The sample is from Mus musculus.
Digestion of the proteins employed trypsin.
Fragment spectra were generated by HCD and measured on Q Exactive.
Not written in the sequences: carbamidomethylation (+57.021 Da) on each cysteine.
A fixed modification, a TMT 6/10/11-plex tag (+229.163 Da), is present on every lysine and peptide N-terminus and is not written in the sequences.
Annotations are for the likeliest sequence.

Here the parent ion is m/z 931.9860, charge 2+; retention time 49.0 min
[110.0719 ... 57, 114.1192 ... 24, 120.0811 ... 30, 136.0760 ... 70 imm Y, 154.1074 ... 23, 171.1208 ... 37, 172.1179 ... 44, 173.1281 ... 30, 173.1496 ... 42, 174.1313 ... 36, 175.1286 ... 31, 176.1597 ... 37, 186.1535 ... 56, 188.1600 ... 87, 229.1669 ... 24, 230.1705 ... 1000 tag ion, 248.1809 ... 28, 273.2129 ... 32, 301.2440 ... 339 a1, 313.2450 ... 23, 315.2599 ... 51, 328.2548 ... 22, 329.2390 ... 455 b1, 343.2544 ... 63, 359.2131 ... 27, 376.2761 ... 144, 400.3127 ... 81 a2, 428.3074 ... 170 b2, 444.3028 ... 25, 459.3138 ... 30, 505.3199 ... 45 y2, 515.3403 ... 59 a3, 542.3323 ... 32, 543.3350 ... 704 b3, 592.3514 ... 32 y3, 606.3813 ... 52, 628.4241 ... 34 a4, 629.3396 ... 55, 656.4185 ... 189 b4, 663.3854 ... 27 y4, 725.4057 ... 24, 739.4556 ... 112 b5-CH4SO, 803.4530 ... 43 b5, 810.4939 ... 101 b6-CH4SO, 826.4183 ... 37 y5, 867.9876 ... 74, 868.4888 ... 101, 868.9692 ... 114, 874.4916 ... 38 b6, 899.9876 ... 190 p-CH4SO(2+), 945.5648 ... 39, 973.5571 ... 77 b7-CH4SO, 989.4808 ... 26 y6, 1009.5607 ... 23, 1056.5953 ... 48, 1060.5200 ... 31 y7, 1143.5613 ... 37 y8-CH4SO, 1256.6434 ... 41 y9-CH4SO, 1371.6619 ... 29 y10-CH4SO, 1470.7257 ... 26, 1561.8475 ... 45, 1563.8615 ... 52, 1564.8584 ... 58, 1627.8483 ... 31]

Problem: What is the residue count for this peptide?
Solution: Number of residues: 12.

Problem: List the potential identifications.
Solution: VVDLM(+15.99)AYM(+31.99)ASKE
Estimated confidence: 90%
Other candidates: none in contention

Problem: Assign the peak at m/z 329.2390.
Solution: The peak at m/z 329.2390 is b1: the first residue (V), charge 1+.

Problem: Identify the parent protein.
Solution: Glyceraldehyde-3-phosphate dehydrogenase (Gapdh, P16858), residues 322 to 333; number of other genes with the same peptide: 3.

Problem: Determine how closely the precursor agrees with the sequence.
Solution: m/z (calc) = 931.9858; error = +0.2 ppm.